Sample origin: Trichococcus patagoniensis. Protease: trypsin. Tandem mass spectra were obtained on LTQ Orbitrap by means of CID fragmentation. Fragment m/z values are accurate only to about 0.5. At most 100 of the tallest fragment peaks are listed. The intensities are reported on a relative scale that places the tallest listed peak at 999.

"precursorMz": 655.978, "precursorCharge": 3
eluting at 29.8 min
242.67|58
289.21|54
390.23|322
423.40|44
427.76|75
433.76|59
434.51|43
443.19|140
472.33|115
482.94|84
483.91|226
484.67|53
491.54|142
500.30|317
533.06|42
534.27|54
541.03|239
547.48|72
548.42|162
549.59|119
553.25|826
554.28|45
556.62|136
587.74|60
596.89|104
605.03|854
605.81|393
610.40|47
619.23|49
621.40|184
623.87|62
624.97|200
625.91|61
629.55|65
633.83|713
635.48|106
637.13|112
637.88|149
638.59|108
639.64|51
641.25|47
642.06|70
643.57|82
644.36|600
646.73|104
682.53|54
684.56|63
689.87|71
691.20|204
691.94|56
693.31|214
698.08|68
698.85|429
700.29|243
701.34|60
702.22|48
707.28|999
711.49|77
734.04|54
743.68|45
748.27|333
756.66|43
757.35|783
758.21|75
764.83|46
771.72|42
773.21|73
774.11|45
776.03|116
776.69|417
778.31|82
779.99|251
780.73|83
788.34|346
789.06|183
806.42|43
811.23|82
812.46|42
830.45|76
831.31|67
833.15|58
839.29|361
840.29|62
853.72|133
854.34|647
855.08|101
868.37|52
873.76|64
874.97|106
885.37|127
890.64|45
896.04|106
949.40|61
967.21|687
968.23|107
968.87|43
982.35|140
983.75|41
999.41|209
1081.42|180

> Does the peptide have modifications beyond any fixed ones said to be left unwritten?
Nope.

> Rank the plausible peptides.
RFEEEYINQGFYTNR (near certain)

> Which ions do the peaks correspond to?
y2: 289.21
y3: 390.23
y7^2: 443.19
y8^2: 500.30
y4: 553.25
y4 13C: 554.28
y9^2: 556.62
b9^2: 605.03
b10-H2O^2: 624.97
b10^2: 633.83
y10^2: 638.59
b5: 691.20
y5: 700.29
y5 13C: 701.34
b11^2: 707.28
y6: 757.35
y6 13C: 758.21
b12-H2O^2: 779.99
b12^2: 789.06
b13^2: 839.29
b6: 854.34
y7: 885.37
b7-H2O: 949.40
y8-NH3: 982.35
y8: 999.41
b8: 1081.42

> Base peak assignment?
It is b11^2 at m/z 707.28: the first 11 residues (RFEEEYINQGF), charge 2+.

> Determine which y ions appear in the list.
y2, y3, y4, y5, y6, y7, y8, y9 and y10.

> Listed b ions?
b5, b6, b8, b9, b10, b11, b12 and b13.